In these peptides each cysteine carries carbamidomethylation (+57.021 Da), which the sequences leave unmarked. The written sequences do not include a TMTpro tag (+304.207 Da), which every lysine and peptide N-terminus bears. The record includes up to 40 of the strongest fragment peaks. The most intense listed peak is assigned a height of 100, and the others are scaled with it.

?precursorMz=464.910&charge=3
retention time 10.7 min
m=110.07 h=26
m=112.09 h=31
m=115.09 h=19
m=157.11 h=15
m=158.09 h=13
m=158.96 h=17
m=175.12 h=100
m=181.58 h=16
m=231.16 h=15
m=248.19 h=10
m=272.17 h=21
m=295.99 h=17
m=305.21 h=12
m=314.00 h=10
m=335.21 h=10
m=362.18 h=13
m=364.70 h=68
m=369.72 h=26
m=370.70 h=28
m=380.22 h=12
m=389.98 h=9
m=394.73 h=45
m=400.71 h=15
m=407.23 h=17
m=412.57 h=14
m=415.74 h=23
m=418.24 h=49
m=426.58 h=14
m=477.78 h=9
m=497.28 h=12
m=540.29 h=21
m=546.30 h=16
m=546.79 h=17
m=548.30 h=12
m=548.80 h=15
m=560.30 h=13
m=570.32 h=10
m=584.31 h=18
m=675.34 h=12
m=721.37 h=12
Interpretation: RAHS[Phospho]PERR
Assignment confidence: 99%
PTMs: phosphorylation on S4; Formula: C48[13C]7H95N20[15N]2O18P; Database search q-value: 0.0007; Protein: Splicing factor, suppressor of white-apricot homolog (SFSWAP, Q12872); Residues: 812-819; Protein's organism: Homo sapiens; Measured neutral mass: 1391.708 Da; Residues whose order the peaks leave open: A2-H3, S4-R7
Annotated peaks: 110.07 = H immonium, 112.09 = R-NH3 immonium, 157.11 = y1-H2O, 158.09 = y1-NH3, 175.12 = y1, 231.16 = b1++, 305.21 = cleaved tag, 335.21 = b3++, 369.72 = b4-H3PO4++, 418.24 = b5-H3PO4++, 540.29 = y4-NH3

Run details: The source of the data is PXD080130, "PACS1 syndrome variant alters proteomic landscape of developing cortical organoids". The sample comes from Homo sapiens. Organoids were sonicated and digested with trypsin on S-Traps, then labelled in five TMTpro 16-plexes with a pooled reference channel. Peptides were split for high-pH reverse-phase fractionation (8 fractions) and Fe-NTA phosphopeptide enrichment (5 fractions), then analysed on an Orbitrap Fusion Lumos. Digestion protease: trypsin. The peptide ions were fragmented by HCD; the mass spectrometer was Orbitrap Fusion Lumos.